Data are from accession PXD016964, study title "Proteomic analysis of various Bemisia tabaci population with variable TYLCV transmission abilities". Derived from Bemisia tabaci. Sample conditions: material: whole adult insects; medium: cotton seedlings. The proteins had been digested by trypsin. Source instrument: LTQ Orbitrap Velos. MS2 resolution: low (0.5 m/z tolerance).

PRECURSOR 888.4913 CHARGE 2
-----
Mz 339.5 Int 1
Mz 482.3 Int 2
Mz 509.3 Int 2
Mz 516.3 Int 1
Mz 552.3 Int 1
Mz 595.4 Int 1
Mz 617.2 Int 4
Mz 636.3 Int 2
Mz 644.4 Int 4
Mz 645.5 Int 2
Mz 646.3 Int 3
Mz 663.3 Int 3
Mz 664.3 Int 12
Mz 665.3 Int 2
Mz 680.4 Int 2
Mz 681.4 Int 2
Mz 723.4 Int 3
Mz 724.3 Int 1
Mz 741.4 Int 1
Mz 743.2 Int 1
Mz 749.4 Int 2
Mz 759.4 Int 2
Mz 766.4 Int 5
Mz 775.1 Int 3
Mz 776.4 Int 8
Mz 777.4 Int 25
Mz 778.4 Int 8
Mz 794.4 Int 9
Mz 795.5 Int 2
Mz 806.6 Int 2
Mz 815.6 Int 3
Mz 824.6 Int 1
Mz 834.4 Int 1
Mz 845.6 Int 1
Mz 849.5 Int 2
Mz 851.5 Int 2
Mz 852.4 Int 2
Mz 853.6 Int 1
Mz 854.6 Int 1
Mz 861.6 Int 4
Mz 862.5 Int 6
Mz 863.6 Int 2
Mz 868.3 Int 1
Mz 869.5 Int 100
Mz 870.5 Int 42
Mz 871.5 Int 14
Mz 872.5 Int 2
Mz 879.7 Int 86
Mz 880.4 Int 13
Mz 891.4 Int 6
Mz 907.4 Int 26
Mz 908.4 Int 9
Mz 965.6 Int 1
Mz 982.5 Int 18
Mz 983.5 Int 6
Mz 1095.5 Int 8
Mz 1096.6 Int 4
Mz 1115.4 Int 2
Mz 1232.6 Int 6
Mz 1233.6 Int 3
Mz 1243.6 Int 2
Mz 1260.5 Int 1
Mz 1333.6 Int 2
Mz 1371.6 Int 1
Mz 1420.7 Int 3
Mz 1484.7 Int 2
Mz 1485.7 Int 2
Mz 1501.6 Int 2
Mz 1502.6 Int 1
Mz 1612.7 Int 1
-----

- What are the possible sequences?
  QVQSTHLIPQGAQIQK
Confidence in the match: firm

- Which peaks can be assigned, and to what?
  {"644.4": "y6", "645.5": "y6 isotope", "663.3": "b6-H2O", "664.3": "b6-NH3", "665.3": "b6-NH3 isotope", "766.4": "a7", "775.1": "y14 2+", "776.4": "b7-H2O", "777.4": "b7-NH3", "778.4": "b7-NH3 isotope", "794.4": "b7", "795.5": "b7 isotope", "852.4": "y8-NH3", "853.6": "y8-NH3 isotope", "869.5": "y8", "870.5": "y8 isotope", "879.7": "prec-H2O 2+", "880.4": "prec-NH3 2+", "907.4": "b8", "908.4": "b8 isotope", "982.5": "y9", "983.5": "y9 isotope", "1095.5": "y10", "1096.6": "y10 isotope", "1420.7": "y13", "1484.7": "b14-NH3", "1485.7": "b14-NH3 isotope", "1501.6": "b14", "1502.6": "b14 isotope"}

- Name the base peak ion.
  m/z 869.5, ion y8, the last 8 residues (PQGAQIQK), charge 1+.

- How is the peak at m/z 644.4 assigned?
  m/z 644.4 corresponds to y6, i.e. the last 6 residues (GAQIQK), charge 1+.

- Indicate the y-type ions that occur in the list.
  y6, y8, y9, y10, y13 and y14.